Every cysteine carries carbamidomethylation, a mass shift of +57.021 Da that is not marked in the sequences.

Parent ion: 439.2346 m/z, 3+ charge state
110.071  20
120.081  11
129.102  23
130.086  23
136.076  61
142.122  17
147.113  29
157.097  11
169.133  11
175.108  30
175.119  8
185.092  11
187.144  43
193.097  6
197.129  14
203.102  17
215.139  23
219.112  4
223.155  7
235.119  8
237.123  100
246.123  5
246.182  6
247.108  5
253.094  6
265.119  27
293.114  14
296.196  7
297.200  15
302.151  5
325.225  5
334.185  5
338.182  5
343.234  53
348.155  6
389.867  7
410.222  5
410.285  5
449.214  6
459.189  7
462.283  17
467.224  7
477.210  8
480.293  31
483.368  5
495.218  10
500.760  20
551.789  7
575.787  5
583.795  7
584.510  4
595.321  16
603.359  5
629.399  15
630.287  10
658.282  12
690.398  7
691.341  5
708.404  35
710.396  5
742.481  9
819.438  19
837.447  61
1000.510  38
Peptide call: ITTYELDHPVK
Confidence: very high
Next best: nothing close
Monoisotopic mass: 1314.6820 Da | Explained intensity: 76% | Bond coverage: 9 of 10 | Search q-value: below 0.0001 | Observed mass: 1314.682 Da
Identified fragments: 147.113 = y1, 246.182 = y2, 343.234 = y3, 480.293 = y4, 595.321 = y5, 708.404 = y6, 837.447 = y7, 1000.510 = y8, 500.760 = y8 2+, 215.139 = b2, 129.102 = y1-H2O, 130.086 = y1-NH3, 325.225 = y3-H2O, 462.283 = y4-H2O, 690.398 = y6-H2O, 819.438 = y7-H2O, 410.222 = y7-H2O 2+, 197.129 = b2-H2O, 187.144 = a2, 175.108 = internal TT-CO, 185.092 = internal TT-H2O, 203.102 = internal TT, 235.119 = internal HP, 237.123 = internal TY-CO, 247.108 = internal TY-H2O, 253.094 = internal DH, 265.119 = internal TY, 293.114 = internal YE, 334.185 = internal HPV, 449.214 = internal DHPV, 495.218 = internal ELDH, 110.071 = Imm-H, 136.076 = Imm-Y

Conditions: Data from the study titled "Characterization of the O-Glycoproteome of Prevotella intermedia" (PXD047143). Sampled organism(s): Prevotella intermedia ATCC 25611 = DSM 20706. Recorded for this sample: strain: ATCC 25611. Enzymatic digestion was performed using trypsin. Instrument | Orbitrap Fusion Lumos.